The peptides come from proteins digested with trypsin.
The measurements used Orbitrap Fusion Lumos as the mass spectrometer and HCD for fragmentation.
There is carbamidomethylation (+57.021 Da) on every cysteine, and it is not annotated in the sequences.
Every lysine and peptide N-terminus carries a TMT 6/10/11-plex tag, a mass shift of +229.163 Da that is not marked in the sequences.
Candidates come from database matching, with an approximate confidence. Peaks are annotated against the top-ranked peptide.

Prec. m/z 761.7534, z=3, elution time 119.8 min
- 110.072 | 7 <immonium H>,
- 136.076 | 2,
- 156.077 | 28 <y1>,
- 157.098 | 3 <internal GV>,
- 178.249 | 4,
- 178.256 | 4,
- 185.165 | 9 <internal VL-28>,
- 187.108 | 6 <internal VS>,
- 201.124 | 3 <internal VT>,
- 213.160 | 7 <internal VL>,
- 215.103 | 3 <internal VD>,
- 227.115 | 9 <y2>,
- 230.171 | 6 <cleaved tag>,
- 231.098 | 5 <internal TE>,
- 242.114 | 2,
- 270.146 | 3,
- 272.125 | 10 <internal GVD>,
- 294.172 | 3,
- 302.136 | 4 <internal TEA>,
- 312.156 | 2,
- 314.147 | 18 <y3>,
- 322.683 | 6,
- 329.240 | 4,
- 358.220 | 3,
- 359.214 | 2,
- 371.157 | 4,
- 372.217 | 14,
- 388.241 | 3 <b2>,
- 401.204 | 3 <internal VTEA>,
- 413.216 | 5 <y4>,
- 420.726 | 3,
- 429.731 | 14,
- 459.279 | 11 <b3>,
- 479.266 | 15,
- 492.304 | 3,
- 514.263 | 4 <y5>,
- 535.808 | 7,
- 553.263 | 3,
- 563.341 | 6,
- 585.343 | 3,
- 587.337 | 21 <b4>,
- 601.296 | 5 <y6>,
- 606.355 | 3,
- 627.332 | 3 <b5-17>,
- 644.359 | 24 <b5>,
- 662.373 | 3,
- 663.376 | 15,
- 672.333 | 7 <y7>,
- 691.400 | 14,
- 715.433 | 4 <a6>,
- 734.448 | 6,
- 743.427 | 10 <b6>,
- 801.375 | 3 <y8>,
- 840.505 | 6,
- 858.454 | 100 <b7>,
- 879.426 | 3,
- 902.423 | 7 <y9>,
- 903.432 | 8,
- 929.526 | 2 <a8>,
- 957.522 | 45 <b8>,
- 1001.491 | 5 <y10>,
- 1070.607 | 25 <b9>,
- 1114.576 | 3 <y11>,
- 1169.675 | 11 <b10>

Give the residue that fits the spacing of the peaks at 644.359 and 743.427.
The spacing comes out at 99.068. That corresponds to valine (V), residue mass 99.068.

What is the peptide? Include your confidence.
GTAQGVDVLVIVTEASTVSAH
Chance of being right: 99%
Competing matches: -

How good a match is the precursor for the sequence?
The mass error is +2.8 ppm, as the calculated m/z is 761.7513.

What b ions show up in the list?
b2, b3, b4, b5, b6, b7, b8, b9 and b10.

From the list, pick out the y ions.
y1, y2, y3, y4, y5, y6, y7, y8, y9, y10 and y11.